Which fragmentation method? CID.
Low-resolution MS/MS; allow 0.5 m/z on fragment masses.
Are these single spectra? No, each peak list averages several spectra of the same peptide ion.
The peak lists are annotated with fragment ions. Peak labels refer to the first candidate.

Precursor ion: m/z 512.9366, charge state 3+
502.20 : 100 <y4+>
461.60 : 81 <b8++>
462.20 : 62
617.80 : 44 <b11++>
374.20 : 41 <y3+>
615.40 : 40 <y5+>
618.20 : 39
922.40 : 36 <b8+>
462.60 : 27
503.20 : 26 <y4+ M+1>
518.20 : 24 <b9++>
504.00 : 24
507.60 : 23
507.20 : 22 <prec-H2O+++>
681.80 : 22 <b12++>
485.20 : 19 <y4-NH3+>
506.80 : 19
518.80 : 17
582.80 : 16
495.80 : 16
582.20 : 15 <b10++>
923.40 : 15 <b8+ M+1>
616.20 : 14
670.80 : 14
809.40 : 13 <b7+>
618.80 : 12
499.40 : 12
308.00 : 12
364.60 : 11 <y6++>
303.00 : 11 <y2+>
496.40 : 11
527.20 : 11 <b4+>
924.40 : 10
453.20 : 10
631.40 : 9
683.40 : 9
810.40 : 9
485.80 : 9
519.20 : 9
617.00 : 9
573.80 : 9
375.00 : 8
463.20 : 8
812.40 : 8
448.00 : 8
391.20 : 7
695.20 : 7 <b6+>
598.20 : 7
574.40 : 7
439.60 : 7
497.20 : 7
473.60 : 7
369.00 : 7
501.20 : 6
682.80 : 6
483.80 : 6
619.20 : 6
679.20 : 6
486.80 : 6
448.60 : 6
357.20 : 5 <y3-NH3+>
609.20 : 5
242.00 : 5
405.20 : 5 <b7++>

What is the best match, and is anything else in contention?
HEM[Oxidation]LPANLLQAQR
Match confidence: 0.99

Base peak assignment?
m/z 502.20 is identified as y4+, representing the last 4 residues (QAQR), charge 1+.

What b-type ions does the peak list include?
b4, b6, b7, b8, b9, b10, b11 and b12.

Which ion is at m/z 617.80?
The signal at m/z 617.80 corresponds to b11++, namely the first 11 residues (HEMLPANLLQA), charge 2+.

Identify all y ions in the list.
y2, y3, y4, y5 and y6.